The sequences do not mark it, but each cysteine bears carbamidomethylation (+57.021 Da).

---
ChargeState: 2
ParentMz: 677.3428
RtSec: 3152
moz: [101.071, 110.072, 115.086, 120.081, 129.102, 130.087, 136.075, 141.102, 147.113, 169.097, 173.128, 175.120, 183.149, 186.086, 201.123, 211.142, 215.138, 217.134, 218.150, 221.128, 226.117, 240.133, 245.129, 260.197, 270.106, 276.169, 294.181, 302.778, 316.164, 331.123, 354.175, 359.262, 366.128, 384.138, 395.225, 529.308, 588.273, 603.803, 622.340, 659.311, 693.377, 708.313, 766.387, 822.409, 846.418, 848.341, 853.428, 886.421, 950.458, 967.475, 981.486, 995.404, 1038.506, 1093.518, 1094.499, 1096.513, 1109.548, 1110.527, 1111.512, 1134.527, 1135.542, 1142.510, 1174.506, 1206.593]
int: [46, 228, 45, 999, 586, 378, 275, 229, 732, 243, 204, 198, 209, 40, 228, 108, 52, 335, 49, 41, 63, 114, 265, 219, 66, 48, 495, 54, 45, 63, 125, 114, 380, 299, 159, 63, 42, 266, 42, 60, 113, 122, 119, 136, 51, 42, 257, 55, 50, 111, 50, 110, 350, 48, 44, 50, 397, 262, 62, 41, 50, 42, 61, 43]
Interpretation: FPAGQSYEDVLK, 90%
Mods: none | Elemental formula: C62H92N14O20 | Calculated mass: 1352.6612 Da | Bonds covered: 9 of 11
Peak identities:
101.07 imm(Q)
120.08 imm(F)
129.10 y1-H2O
130.09 y1-NH3
136.08 imm(Y)
141.10 int. PA-CO
147.11 y1
169.10 int. PA
186.09 int. GQ
217.13 a2
226.12 int. PAG
245.13 b2
260.20 y2
316.16 b3
354.18 int. PAGQ
359.26 y3
588.27 b6
603.80 y11^2
766.39 y6
853.43 y7
981.49 y8
995.40 b9
1038.51 y9
1094.50 b10
1109.55 y10
1206.59 y11

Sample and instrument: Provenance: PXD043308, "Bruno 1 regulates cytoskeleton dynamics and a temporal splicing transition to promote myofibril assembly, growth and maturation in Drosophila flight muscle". The sample was taken from Drosophila melanogaster. Experimental condition: material: flight muscle. Digestion enzyme: trypsin. The fragmentation method was HCD, and the measurements were made on Q Exactive HF.